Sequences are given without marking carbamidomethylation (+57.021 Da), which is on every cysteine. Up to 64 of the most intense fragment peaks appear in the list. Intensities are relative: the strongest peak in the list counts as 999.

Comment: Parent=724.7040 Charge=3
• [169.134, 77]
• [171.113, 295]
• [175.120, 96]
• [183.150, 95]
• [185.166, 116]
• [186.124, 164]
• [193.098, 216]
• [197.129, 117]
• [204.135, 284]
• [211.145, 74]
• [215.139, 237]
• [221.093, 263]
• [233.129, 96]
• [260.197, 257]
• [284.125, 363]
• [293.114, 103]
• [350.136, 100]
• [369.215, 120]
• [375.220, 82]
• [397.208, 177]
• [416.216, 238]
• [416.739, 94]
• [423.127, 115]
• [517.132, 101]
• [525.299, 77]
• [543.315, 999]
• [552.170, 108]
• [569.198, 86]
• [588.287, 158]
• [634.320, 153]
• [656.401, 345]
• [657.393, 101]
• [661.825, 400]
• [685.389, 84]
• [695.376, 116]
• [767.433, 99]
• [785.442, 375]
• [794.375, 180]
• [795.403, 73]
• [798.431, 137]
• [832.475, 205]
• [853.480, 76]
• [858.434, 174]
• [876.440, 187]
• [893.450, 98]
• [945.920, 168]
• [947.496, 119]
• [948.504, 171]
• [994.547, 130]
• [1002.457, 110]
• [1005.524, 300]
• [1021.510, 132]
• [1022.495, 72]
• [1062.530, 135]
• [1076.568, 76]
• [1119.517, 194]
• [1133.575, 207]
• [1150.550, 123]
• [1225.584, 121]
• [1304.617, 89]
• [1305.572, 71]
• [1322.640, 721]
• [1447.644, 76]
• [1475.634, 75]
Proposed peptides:
1. ELGKN[Deamidated]GLYYGAGYELPADLK | fairly high, 85%
Modifications: deamidation on N5
Elemental formula: C100H150N22O32
Monoisotopic mass: 2171.0787 Da
Backbone bonds with an ion: 10 of 19
Organism: Bombyx mori
Neutral mass: 2171.090 Da
Stretches of unproven order: E1-Y8, P16-A17, L19-K20
Assignments:
215.139: a2
260.197: y2
284.125: internal PAD
350.136: internal GYE
375.220: y3
397.208: internal LPAD
525.299: y5-H2O
543.315: y5
656.401: y6
695.376: b7-H2O
767.433: y7-H2O
785.442: y7
858.434: b8-H2O
876.440: b8
948.504: y8
1005.524: y9
1021.510: b9-H2O
1022.495: b9-NH3
1076.568: y10
1133.575: y11
1150.550: b11-NH3

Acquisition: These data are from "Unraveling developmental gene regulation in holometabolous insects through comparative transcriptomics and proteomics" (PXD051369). organism=Bombyx mori. The sample: material: whole animal; time: pupa, day 3 post-pupation; stage: pupa. enzyme=trypsin. Acquisition: HCD on Orbitrap Exploris 480.